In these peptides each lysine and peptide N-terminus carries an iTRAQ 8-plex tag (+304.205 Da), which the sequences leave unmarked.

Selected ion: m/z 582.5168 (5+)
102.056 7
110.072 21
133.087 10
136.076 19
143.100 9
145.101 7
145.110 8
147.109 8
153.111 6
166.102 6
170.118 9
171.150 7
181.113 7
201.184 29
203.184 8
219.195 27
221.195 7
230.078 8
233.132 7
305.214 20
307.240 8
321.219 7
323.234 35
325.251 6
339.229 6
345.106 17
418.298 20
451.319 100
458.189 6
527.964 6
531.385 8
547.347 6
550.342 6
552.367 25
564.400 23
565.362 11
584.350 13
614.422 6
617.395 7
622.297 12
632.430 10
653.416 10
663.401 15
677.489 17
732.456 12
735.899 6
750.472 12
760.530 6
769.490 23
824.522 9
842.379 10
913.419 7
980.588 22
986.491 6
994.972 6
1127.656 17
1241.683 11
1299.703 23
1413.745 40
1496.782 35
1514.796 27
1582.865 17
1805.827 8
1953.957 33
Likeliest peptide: IITHPNFN[+0.9840]GNTLDNDIM[+15.9949]LIK (prob. 0.75); alternatively IITHPNFNGN[+0.9840]TLDNDIM[+15.9949]LIK (prob. 0.20)
The peaks do not settle the modification site.
Source protein: Trypsin (P00761)
Neutral mass: 2907.548 Da
Peak identities (top candidate): 110.072 is immonium H, 230.078 is int. DN, 305.214 is intact tag, 345.106 is int. DND, 418.298 is b1, 451.319 is y1, 458.189 is int. LDND, 531.385 is b2, 564.400 is y2, 614.422 is b3-H2O, 632.430 is b3, 677.489 is y3, 760.530 is y4-CH4SO, 769.490 is b4, 824.522 is y4, 980.588 is b6, 986.491 is b15(2+), 1127.656 is b7, 1299.703 is b9, 1413.745 is b10, 1496.782 is b11-H2O, 1514.796 is b11, 1953.957 is b15-H2O

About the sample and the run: Species: Homo sapiens. Sample conditions: material: wound scraping; clinical group: neuropathic diabetic foot ulcer. Proteins were proteolysed with trypsin. Measured on Q Exactive. Peaks come from MaxQuant's processed lists, in which most multiply charged fragments are given as 1+.